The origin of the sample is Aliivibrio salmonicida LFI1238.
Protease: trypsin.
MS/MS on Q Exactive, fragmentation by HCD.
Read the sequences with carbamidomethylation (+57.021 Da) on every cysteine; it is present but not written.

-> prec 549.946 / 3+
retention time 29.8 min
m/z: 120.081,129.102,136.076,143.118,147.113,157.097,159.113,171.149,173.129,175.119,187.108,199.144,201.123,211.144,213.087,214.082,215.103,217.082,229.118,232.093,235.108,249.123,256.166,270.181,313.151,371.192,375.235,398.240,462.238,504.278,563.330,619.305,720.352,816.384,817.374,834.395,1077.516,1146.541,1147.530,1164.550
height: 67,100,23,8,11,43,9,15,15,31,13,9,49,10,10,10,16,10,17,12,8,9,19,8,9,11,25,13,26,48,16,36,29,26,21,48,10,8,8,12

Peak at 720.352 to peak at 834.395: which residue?
The match is asparagine (N): gap 114.043, residue mass 114.043.

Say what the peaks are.
m/z 129.102: a2
m/z 157.097: b2
m/z 159.113: SV-CO internal
m/z 171.149: VV-CO internal
m/z 173.129: IS-CO internal
m/z 175.119: y1
m/z 187.108: SV internal
m/z 199.144: VV internal
m/z 201.123: IS internal
m/z 214.082: SGS-H2O internal
m/z 215.103: VD internal
m/z 217.082: TD internal
m/z 229.118: DI internal
m/z 232.093: SGS internal
m/z 256.166: b3
m/z 371.192: b4
m/z 375.235: y3
m/z 504.278: y4
m/z 619.305: y5
m/z 720.352: y6
m/z 816.384: y7-H2O
m/z 817.374: y7-NH3
m/z 834.395: y7
m/z 1077.516: y10
m/z 1146.541: y11-H2O
m/z 1147.530: y11-NH3
m/z 1164.550: y11

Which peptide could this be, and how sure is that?
GVVDISGSVNTDESIR (confidence 99%)